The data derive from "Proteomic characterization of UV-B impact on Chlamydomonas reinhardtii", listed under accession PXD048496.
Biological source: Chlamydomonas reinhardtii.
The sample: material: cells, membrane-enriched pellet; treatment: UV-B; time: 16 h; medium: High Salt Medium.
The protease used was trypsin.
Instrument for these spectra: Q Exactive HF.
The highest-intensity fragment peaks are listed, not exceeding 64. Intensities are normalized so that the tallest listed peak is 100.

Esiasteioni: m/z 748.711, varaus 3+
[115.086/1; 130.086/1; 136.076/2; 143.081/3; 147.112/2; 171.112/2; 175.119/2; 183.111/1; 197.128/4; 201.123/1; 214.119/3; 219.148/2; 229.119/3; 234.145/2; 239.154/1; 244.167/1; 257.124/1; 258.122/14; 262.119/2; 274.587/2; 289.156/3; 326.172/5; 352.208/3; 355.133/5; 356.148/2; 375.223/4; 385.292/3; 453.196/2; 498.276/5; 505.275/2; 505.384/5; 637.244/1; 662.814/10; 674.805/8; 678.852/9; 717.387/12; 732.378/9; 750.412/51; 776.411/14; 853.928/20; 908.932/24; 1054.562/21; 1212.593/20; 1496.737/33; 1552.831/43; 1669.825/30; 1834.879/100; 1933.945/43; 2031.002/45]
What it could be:
1. AAAPVEVDDEAFARNEALVEK | 0.85
Modified residues: none; Formula: C97H154N26O35; Matched intensity: 40%; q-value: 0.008; Organism: Chlamydomonas reinhardtii; Neutral mass: 2243.111 Da
Peak identities:
* 147.112 = y1 +K
* 375.223 = y3 +VE
* 1834.879 = y16
* 1933.945 = y17 +V
* 2031.002 = y18 +P
* 143.081 = b2 +AA
* 214.119 = b3 +A
* 130.086 = y1-17
* 908.932 = y16-18^2
* 115.086 = a2
* 326.172 = int PVE